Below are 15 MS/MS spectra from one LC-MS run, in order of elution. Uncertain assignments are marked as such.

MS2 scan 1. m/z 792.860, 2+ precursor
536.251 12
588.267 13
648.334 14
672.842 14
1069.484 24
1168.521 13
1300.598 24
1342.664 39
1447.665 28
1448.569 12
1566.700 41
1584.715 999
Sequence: HFN(+0.98)GNQTHIGTSDR, about even
Neutral mass: 1583.705 Da
What each peak is: 1584.715 parent+; 1447.665 y13+; 1300.598 y12+; 648.334 y6+; 1168.521 y11-NH3+

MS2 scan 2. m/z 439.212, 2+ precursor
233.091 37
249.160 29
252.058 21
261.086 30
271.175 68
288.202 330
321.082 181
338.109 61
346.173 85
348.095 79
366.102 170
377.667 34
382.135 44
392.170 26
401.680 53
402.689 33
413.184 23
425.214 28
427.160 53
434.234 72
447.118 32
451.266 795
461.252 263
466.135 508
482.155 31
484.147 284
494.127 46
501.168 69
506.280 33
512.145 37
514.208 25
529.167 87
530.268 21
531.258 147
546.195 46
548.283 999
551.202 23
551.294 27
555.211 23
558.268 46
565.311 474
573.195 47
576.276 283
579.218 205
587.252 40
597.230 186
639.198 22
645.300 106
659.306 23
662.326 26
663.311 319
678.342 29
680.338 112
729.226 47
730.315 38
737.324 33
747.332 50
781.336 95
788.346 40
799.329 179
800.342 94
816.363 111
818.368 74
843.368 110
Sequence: GT(-18.01)GDNYIR, more likely than not; else GTGD(-18.01)NYIR, less likely
The fragments leave the site open.
Neutral mass: 876.409 Da
What each peak is for the leading candidate: 548.283 y4-NH3+; 451.266 y3+; 565.311 y4+; 288.202 y2+; 663.311 y5-NH3+; 680.338 y5+; 434.234 y3-NH3+; 271.175 y2-NH3+; 427.160 b5+; 573.195 b6-NH3+; 662.326 y5-H2O+

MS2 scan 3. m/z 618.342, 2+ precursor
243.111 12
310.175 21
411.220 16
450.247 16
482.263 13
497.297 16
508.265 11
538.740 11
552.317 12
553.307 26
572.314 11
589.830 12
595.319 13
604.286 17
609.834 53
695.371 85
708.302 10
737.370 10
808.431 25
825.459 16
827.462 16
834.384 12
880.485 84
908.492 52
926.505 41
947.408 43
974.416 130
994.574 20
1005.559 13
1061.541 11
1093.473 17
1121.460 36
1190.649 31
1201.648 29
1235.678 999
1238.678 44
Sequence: GGQIK(+57.02)GNITYK, more likely than not
Neutral mass: 1234.669 Da
What each peak is: 1235.678 parent+; 695.371 y6+; 880.485 y7+; 609.834 parent-NH3++; 908.492 b9-H2O+; 926.505 b9+; 808.431 b8-NH3+; 310.175 y2+; 825.459 b8+; 497.297 y8++; 411.220 y3+; 243.111 b3+; 552.317 y9-H2O++; 589.830 y10++

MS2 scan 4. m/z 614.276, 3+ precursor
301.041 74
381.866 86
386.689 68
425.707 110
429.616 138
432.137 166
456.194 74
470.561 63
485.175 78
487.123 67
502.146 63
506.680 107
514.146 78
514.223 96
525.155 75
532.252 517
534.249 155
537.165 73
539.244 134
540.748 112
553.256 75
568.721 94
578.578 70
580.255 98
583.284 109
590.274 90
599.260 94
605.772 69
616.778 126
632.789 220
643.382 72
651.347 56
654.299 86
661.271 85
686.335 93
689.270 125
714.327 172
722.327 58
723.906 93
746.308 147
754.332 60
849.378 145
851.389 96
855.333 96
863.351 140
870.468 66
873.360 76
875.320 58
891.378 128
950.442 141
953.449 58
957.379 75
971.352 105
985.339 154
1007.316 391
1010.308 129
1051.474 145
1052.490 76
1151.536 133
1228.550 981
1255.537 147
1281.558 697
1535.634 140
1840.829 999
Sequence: DSNDKETTTYT(-18.01)APEMR, more likely than not
Neutral mass: 1839.806 Da
What each peak is: 1281.558 y11+; 532.252 y4+; 632.789 y11-NH3++; 432.137 b4+; 849.378 y7+; 1051.474 y9+; 950.442 y8+; 1535.634 b14+; 891.378 b8+; 689.270 b6+; 686.335 y6+; 661.271 a6+; 873.360 b8-H2O+; 754.332 y13-NH3++

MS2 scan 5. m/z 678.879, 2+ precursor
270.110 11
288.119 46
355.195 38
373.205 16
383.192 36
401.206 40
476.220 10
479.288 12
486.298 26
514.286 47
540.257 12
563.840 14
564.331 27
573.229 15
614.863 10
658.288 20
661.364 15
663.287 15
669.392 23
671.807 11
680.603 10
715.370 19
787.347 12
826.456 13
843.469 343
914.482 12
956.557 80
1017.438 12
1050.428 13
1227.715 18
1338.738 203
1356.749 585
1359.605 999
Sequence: Q(+0.98)TGILPNSELRK, highly likely
Explained intensity: 46% | From protein: SusC-like TonB-dependent receptor (Fjoh_0403, A5FMY7) | Neutral mass: 1355.743 Da | Stretches of unproven order: P6-K12
What each peak is: 1356.749 parent+; 843.469 y7+; 956.557 y8+; 514.286 b5+; 288.119 b3+; 401.206 b4+; 383.192 b4-H2O+; 486.298 a5+; 1227.715 y11+; 563.840 y10++; 826.456 y7-NH3+; 270.110 b3-H2O+

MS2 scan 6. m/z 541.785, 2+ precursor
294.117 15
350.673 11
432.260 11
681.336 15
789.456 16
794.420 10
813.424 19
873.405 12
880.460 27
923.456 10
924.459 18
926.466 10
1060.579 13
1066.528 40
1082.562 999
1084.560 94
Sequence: AAELIAGPYR with a sodium ion in place of a proton (+21.982 Da) (unlocalised), about even
Neutral mass: 1081.555 Da
What each peak is: 1082.562 parent+; 789.456 y7+; 923.456 y8-NH3+

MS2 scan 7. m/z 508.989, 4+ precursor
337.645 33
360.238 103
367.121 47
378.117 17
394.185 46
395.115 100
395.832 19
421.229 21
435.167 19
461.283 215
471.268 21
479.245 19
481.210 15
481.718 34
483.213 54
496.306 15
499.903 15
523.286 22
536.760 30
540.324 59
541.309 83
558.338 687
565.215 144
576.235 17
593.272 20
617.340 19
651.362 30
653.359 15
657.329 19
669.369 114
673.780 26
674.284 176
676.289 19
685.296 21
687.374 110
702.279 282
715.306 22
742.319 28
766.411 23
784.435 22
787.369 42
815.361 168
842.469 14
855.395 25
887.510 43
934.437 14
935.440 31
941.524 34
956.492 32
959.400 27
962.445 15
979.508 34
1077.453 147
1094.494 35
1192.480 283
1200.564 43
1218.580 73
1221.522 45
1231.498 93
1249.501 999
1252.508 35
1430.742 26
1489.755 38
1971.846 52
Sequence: C(+39.99)GGHLGHIFDDGPEPTGKR, more likely than not
Neutral mass: 2031.927 Da
What each peak is: 1249.501 b12+; 558.338 y5+; 1192.480 b11+; 702.279 b7+; 461.283 y4+; 674.284 a7+; 815.361 b8+; 1077.453 b10+; 565.215 b6+; 669.369 y6-H2O+; 687.374 y6+; 360.238 y3+; 395.115 b4+; 1231.498 b12-H2O+; 541.309 y5-NH3+; 1218.580 y11+; 540.324 y5-H2O+; 367.121 a4+; 1200.564 y11-H2O+; 787.369 a8+; 481.718 b9++; 956.492 y9+; 673.780 b13++; 766.411 y7-H2O+; 784.435 y7+; 421.229 y8++; 657.329 y12-H2O++; 962.445 b9+; 934.437 a9+

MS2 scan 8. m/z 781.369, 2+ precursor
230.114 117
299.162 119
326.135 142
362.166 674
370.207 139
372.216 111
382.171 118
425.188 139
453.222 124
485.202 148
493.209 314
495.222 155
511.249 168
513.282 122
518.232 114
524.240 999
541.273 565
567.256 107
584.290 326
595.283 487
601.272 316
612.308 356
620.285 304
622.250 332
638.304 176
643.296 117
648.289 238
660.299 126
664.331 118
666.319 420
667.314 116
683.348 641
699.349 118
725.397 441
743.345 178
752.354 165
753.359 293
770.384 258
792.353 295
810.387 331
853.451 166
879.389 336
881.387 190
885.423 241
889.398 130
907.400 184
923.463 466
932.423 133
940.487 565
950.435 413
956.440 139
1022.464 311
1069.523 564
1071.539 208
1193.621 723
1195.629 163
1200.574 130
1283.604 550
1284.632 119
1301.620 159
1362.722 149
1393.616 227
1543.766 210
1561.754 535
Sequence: AANAGGVAASGLEMTQN, almost certain
Explained intensity: 54% | Neutral mass: 1560.723 Da | Stretches of unproven order: A1-V7, G11-L12, Q16-N17
What each peak is: 524.240 b7-NH3+; 362.166 y3+; 683.348 b9+; 541.273 b7+; 940.487 b12+; 1069.523 b13+; 1283.604 b15-H2O+; 595.283 b8-NH3+; 923.463 b12-NH3+; 666.319 b9-NH3+; 950.435 y9+; 612.308 b8+; 879.389 y8+; 622.250 y5+; 810.387 b11-NH3+; 493.209 y4+; 792.353 y7+; 753.359 b10-NH3+; 770.384 b10+; 1301.620 b15+; 932.423 y9-H2O+; 1200.574 b14+; 513.282 a7+; 230.114 internal-TQ

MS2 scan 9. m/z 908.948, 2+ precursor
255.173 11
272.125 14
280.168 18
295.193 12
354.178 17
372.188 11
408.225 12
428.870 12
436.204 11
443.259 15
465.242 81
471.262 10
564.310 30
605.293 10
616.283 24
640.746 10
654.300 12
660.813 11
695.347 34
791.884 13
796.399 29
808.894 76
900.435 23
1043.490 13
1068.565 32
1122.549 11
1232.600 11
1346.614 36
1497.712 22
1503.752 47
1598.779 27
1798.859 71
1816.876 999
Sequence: TVNGVDYSK(+57.02)TMVGNFK, more likely than not
Neutral mass: 1815.881 Da
What each peak is: 465.242 y4+; 808.894 y14++; 1346.614 y11+; 695.347 y6+; 1068.565 y9+; 564.310 y5+; 796.399 y7+; 1598.779 y14-H2O+; 900.435 parent-NH3++; 354.178 b4-H2O+; 443.259 a5+; 272.125 internal-GVD; 408.225 y3+; 1122.549 b10+; 372.188 b4+; 471.262 b5+

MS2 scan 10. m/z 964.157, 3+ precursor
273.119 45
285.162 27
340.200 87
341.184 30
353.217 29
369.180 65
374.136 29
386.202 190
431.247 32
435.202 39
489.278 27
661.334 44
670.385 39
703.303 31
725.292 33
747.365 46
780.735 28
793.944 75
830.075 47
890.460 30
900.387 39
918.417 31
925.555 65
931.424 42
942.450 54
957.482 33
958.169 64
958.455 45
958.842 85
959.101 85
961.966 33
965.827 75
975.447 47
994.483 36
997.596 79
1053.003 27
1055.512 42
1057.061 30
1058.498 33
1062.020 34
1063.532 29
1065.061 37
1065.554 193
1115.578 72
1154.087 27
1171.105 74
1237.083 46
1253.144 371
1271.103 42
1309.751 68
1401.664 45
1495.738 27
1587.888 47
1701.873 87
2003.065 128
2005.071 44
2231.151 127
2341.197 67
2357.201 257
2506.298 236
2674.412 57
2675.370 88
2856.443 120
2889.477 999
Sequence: TNGIFQTQADIDNYKNAAGVVIQPNAK, highly likely
Explained intensity: 29% | From protein: TonB-linked outer membrane protein, SusC/RagA family (SAMN05444388_101374, A0A1M5GE35) | Neutral mass: 2889.449 Da | Stretches of unproven order: T1-N2, F5-Q6, Q8-I11, N13-Y14, K15-A18, G19-V21, I22-K27
What each peak is: 1253.144 y23++; 386.202 b4+; 2675.370 y25+; 1701.873 y16+; 793.944 y15++; 1171.105 y22-NH3++; 1115.578 y21++; 1309.751 y13+; 2341.197 y22-NH3+; 925.555 y9+; 369.180 b4-NH3+; 958.169 parent-H2O+++; 273.119 b3+; 661.334 b6+; 670.385 y6+; 1065.061 y20++; 1058.498 b10-H2O+; 1053.003 b20-NH3++

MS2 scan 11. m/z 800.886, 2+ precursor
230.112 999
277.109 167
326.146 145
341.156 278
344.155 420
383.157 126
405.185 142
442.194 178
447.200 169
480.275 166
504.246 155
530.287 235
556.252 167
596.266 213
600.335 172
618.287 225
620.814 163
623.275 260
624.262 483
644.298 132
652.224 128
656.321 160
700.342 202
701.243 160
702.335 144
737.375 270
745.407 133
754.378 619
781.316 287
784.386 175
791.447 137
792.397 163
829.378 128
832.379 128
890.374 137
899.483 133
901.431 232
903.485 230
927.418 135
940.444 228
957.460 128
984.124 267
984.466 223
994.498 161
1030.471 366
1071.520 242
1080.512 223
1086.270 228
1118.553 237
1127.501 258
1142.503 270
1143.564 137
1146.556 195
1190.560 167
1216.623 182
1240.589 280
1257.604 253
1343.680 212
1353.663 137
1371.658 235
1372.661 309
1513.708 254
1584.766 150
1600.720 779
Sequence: QATGGPEIFENINPN, more likely than not
Neutral mass: 1599.757 Da
What each peak is: 230.112 y2+; 754.378 b8+; 624.262 b7-NH3+; 344.155 y3+; 1030.471 b10+; 1372.661 b13+ M+1; 1240.589 b12-NH3+; 623.275 b7-H2O+; 1127.501 b11-NH3+; 1257.604 b12+; 1071.520 y9-H2O+; 1371.658 b13+; 901.431 b9+; 504.246 internal-IFEN; 326.146 y3-H2O+; 1353.663 b13-H2O+; 829.378 y7-H2O+

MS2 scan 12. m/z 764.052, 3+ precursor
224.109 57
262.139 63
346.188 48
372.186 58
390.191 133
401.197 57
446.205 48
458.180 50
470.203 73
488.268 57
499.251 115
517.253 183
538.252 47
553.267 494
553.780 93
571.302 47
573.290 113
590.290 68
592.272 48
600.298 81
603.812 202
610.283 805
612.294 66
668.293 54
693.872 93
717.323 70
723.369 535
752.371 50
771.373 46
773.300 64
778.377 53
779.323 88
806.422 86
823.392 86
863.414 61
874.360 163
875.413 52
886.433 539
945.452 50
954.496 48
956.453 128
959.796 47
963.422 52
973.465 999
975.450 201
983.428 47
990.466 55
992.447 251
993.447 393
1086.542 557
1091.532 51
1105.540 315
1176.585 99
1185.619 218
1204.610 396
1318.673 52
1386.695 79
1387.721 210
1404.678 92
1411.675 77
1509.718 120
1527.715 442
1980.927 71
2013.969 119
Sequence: TLNSTTSTGEIVISYLGYENK, almost certain
Explained intensity: 54% | From protein: TonB-dependent Receptor Plug Domain (SAMN05444388_10978, A0A1M5S0F2) | Neutral mass: 2289.134 Da | Stretches of unproven order: T1-G9, Y18-K21
What each peak is: 973.465 y8+; 610.283 y5+; 1086.542 y9+; 886.433 y7+; 723.369 y6+; 553.267 y4+; 1204.610 b12+; 1105.540 b11+; 992.447 b10+; 1185.619 y10+; 499.251 b5-H2O+; 600.298 b6-H2O+; 863.414 b9+; 372.186 y3-H2O+; 592.272 y5-H2O+

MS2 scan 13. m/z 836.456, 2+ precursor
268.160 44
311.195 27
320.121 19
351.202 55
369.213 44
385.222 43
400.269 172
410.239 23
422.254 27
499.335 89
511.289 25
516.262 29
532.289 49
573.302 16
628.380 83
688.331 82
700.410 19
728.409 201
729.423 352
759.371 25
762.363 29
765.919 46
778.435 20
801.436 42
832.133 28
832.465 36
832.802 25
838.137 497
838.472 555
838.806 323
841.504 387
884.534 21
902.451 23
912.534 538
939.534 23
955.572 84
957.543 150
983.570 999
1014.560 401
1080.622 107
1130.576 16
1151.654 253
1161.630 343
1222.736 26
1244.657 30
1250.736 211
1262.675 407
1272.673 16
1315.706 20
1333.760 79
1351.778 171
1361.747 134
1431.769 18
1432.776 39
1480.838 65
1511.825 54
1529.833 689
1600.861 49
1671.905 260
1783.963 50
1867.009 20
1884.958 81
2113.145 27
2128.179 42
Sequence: AAPAVTFGDITEVPKR, almost certain
Explained intensity: 38% | From protein: RagB/SusD domain protein (Fjoh_0404, A5FMX2) | Neutral mass: 1670.897 Da | Stretches of unproven order: D9-I10, P14-R16
What each peak is: 1529.833 y14+; 1262.675 y11+; 1014.560 y9+; 729.423 y6+; 1161.630 y10+; 1671.905 parent+; 400.269 y3+; 957.543 y8+; 1361.747 y12+; 499.335 y4+; 628.380 y5+; 1511.825 y14-H2O+; 1600.861 y15+; 369.213 internal-PAVT; 1432.776 y13+; 1244.657 y11-H2O+; 511.289 b6+; 939.534 y8-H2O+; 410.239 b5+; 573.302 internal-PAVTFG

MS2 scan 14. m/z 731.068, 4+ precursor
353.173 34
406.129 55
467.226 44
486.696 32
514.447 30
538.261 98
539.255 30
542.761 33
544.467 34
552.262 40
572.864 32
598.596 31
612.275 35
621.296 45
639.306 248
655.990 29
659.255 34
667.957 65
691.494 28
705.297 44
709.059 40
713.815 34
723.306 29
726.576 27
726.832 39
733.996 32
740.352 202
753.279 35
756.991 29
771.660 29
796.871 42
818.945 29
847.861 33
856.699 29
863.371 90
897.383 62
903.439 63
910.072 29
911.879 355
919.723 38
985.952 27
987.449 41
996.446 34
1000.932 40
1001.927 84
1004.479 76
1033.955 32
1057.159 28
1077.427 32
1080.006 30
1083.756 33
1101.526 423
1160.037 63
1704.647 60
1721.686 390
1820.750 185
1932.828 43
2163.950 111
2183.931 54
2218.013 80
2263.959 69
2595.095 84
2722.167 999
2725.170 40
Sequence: AQMNC(+57.02)VPGMVTEFAFVPTYTTAEYR with a calcium ion in place of two protons (+37.947 Da); the site is not settled, about even
Neutral mass: 2920.243 Da
What each peak is: 2722.167 y23+; 1101.526 y9+; 1721.686 b15+; 639.306 y5+; 740.352 y6+; 1820.750 b16+; 538.261 y4+; 2218.013 y19+; 1004.479 y8+; 1704.647 b15-NH3+; 621.296 y5-H2O+; 467.226 y3+; 987.449 y8-NH3+; 726.832 parent-H2O++++ M+1; 542.761 y9-NH3++; 726.576 parent-H2O++++

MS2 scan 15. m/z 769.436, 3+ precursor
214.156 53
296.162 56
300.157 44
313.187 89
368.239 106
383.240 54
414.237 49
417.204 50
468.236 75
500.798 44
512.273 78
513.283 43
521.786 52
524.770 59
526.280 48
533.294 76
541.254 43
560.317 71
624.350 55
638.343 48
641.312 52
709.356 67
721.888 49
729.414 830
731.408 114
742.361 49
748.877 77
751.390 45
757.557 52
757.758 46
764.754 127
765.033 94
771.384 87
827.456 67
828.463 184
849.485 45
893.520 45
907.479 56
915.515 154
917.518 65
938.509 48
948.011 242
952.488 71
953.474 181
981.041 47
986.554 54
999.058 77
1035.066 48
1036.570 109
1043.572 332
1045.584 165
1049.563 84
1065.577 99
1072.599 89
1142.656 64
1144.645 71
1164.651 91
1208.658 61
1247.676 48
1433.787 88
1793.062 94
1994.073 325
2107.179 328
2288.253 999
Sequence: no confident match
Neutral mass: 2305.286 Da

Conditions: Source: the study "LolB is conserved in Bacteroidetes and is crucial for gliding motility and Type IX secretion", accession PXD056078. The sample was prepared from Flavobacterium johnsoniae. Digestion: trypsin. Recorded on timsTOF Pro.